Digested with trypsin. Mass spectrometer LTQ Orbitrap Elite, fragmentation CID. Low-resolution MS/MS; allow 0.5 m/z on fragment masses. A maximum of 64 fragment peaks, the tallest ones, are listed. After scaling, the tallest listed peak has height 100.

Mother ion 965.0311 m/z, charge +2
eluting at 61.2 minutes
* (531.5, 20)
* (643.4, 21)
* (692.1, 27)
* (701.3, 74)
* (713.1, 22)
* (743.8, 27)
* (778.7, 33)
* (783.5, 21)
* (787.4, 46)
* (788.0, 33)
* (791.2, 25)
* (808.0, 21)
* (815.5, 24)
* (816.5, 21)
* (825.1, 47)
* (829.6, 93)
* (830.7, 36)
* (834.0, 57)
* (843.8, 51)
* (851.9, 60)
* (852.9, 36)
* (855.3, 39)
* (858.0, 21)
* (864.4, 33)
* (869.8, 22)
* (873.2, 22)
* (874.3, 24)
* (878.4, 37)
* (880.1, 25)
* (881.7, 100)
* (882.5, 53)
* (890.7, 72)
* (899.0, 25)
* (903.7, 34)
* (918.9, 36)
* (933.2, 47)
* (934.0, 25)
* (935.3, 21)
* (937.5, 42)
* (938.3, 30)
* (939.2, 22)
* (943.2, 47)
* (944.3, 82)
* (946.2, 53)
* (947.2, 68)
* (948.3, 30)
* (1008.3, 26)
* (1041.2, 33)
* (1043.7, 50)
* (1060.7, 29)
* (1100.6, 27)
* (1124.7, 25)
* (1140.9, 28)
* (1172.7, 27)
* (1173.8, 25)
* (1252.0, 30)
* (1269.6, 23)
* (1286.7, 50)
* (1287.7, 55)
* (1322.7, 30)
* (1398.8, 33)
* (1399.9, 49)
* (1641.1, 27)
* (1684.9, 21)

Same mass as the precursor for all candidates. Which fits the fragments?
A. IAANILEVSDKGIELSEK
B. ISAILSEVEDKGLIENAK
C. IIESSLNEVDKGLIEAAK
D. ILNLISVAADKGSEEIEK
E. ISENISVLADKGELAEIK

The answer is C, IIESSLNEVDKGLIEAAK. Compare the matched b and y ions: 3 for A, 1 for B, 15 for C, 2 for D and 2 for E.

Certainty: high, 99%
Identified fragments:
m/z 531.5: y5
m/z 643.4: b6
m/z 701.3: y7
m/z 787.4: y15²⁺
m/z 829.6: y8
m/z 830.7: y8 iso1
m/z 851.9: y16²⁺
m/z 944.3: y9
m/z 1043.7: y10
m/z 1100.6: b10
m/z 1172.7: y11
m/z 1173.8: y11 iso1
m/z 1269.6: y12-NH3
m/z 1286.7: y12
m/z 1398.8: b13
m/z 1399.9: y13
m/z 1641.1: b15
m/z 1684.9: y16-H2O